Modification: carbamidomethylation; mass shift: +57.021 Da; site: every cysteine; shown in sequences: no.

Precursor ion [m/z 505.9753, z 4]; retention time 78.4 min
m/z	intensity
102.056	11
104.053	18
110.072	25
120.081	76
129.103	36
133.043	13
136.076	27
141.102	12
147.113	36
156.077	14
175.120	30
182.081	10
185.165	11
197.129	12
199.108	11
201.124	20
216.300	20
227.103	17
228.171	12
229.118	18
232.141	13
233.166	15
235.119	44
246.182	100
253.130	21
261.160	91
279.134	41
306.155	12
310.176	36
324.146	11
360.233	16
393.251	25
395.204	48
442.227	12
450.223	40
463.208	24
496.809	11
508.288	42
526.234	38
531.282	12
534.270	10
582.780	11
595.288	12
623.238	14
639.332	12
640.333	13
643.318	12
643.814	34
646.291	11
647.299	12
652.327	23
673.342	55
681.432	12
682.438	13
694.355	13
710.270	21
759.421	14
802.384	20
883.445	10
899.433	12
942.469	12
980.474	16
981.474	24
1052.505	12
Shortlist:
* FQSHLGHEDLFSCCQR, 90%
Monoisotopic mass: 2019.8680 Da
Mass error: +2.0 ppm
Intensity explained: 20%
Backbone bonds with an ion: 6 of 15
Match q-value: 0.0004
Precursor neutral mass: 2019.872 Da
Marked peaks:
y1: 175.12
y3: 463.21
y4: 623.24
y5: 710.27
b9(2+): 526.23
b10(2+): 582.78
b6-18: 652.33
b11-18(2+): 647.30
imm(E): 102.06
imm(H): 110.07
imm(F): 120.08
imm(C(cam)): 133.04
Likely co-fragmented peptide: IDPHAPNEMLYGR (3+, m/z 504.91): b2 229.12, y2 232.14, y3 395.20, y4 508.29, b5 534.27, y5 639.33

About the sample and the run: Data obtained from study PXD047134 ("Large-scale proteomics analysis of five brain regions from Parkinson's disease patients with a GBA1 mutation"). The analysed material came from Homo sapiens. Protein digestion was performed with trypsin. Fragmentation by HCD; spectra measured on Q Exactive HF.